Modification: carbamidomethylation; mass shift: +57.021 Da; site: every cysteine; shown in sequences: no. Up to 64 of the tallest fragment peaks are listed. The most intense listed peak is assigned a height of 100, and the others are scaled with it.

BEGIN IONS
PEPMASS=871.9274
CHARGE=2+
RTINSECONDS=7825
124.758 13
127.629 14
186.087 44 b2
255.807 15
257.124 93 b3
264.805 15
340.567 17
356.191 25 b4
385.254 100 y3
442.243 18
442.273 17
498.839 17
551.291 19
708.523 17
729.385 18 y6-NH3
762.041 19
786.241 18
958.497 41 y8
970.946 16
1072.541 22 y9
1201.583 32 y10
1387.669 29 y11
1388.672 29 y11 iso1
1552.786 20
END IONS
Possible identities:
#1 NAAVWENPDVFDPLR 99%
Modifications: none
Error: -1.2 ppm
Bonds covered: 7 of 14
Source protein: aromatase (LOC115567502, A0A671WRG2)
Protein positions: 424-438
Species: Sparus aurata
Measured neutral mass: 1741.840 Da

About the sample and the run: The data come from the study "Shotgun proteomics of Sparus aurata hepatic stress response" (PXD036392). The sample was obtained from Sparus aurata. Sample details: material: liver; trial: net handling; time: 45 days. The protease used was trypsin. The peptides were measured on Q Exactive.